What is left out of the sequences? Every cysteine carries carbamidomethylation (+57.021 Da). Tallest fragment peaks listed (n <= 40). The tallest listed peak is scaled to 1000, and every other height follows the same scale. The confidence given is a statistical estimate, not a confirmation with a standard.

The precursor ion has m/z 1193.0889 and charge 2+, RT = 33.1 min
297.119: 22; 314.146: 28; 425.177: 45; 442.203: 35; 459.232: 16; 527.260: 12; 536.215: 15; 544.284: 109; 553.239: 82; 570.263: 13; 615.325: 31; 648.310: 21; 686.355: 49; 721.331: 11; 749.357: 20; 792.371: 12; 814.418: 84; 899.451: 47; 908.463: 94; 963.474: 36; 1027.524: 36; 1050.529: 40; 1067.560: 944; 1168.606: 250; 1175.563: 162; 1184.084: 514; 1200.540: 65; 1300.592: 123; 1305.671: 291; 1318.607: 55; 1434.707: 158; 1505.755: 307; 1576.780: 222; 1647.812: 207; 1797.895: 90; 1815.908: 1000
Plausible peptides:
1. QGQQQPAAAAEHTPGVQAAPTGNR: 0.99
Mods: none
Elemental formula: C98H157N35O35
Precursor error: +2.1 ppm
Explained intensity: 96%
Cleavages seen: 14 of 23
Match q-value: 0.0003
Species: Chlamydomonas reinhardtii
Precursor neutral mass: 2384.163 Da
Order not shown by the fragments: Q1-Q3, P6-A7, P14-V16, P20-R24
Assignments: y5 at 544.284; y6 at 615.325; y7 at 686.355; y8 at 814.418; y11 at 1067.560; y12 at 1168.606; y13 at 1305.671; y14 at 1434.707; y15 at 1505.755; y16 at 1576.780; y17 at 1647.812; y19 at 1815.908; y19(2+) at 908.463; b3 at 314.146; b4 at 442.203; b5 at 570.263; b13 at 1318.607; y5-17 at 527.260; y11-17 at 1050.529; y19-18 at 1797.895; y19-18(2+) at 899.451; y20-18(2+) at 963.474; y21-18(2+) at 1027.524; b3-17 at 297.119; b4-17 at 425.177; b5-17 at 553.239; b7-17 at 721.331; b8-17 at 792.371; b12-17 at 1200.540; b13-18 at 1300.592; p-18(2+) at 1184.084

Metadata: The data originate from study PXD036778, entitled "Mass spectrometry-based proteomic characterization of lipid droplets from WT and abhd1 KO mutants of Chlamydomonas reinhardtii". Organism of origin: Chlamydomonas reinhardtii. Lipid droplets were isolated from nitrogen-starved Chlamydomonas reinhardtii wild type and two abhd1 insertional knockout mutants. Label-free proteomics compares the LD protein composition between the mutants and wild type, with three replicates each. Sample conditions: material: isolated lipid droplets; treatment: nitrogen starvation; genotype: abhd1-1 knockout. Proteins were cut into peptides with trypsin. For these measurements the instrument was Q Exactive HF.